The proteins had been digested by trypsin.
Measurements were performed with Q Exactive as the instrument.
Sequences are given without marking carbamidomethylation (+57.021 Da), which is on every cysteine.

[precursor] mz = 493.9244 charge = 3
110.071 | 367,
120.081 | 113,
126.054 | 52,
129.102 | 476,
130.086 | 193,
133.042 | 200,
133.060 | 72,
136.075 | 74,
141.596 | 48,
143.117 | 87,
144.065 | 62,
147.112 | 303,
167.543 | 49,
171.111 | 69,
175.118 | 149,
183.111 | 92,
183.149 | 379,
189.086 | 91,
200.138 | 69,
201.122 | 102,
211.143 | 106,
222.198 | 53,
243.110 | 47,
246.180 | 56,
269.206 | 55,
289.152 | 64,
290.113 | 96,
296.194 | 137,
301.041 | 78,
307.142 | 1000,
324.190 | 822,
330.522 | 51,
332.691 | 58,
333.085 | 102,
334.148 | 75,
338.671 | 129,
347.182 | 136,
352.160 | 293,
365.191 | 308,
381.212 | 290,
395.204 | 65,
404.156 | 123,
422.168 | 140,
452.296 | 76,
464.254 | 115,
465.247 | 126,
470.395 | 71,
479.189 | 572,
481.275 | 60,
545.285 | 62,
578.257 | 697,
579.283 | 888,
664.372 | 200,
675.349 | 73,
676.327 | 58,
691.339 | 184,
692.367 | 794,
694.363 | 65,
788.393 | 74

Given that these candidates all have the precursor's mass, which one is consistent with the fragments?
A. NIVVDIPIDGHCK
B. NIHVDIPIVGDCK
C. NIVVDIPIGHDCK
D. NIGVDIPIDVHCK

The answer is B, NIHVDIPIVGDCK.

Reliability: 0.99
Ions assigned: 147.112 = y1 | 307.142 = y2 | 422.168 = y3 | 479.189 = y4 | 578.257 = y5 | 691.339 = y6 | 788.393 = y7 | 365.191 = b3 | 464.254 = b4 | 579.283 = b5 | 692.367 = b6 | 129.102 = y1-H2O | 130.086 = y1-NH3 | 290.113 = y2-NH3 | 404.156 = y3-H2O | 347.182 = b3-H2O | 200.138 = a2 | 664.372 = a6 | 183.149 = int. IP-CO | 211.143 = int. IP | 333.085 = int. GDC | 352.160 = int. HVD | 110.071 = Imm-H | 133.042 = Imm-C(cam)